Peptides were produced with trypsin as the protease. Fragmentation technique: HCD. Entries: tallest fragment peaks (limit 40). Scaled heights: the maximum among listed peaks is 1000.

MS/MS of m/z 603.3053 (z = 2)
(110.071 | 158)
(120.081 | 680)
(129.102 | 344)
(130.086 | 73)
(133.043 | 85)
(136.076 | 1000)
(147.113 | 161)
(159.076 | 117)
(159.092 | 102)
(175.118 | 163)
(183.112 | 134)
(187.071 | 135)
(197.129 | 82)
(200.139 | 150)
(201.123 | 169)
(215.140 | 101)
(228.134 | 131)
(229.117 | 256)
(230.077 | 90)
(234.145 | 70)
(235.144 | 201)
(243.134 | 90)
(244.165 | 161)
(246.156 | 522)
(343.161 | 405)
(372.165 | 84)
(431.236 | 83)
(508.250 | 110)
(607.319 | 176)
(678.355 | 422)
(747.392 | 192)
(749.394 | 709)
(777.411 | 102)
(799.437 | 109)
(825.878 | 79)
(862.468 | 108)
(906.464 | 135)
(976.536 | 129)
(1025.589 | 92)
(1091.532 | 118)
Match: DALEDVFATPK
P(correct): 98%
Competing matches: nothing close
Elemental formula: C54H84N12O19; Precursor mass error: -1.3 ppm; Matched intensity: 23%; Cleavages seen: 5 of 10; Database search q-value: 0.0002; Measured neutral mass: 1204.596 Da; Order not fixed by the main ion series: D1-A2, D5-T9
Marked peaks:
(110.071 | 158) ?
(120.081 | 680) Imm-F
(129.102 | 344) y1-H2O
(130.086 | 73) y1-NH3
(133.043 | 85) ?
(136.076 | 1000) ?
(147.113 | 161) y1
(159.076 | 117) a2
(159.092 | 102) ?
(175.118 | 163) ?
(183.112 | 134) ?
(187.071 | 135) b2
(197.129 | 82) ?
(200.139 | 150) ?
(201.123 | 169) ?
(215.140 | 101) ?
(228.134 | 131) ?
(229.117 | 256) ?
(230.077 | 90) ?
(234.145 | 70) ?
(235.144 | 201) ?
(243.134 | 90) ?
(244.165 | 161) y2
(246.156 | 522) ?
(343.161 | 405) ?
(372.165 | 84) ?
(431.236 | 83) ?
(508.250 | 110) ?
(607.319 | 176) ?
(678.355 | 422) ?
(747.392 | 192) ?
(749.394 | 709) ?
(777.411 | 102) y7
(799.437 | 109) ?
(825.878 | 79) ?
(862.468 | 108) ?
(906.464 | 135) y8
(976.536 | 129) ?
(1025.589 | 92) ?
(1091.532 | 118) ?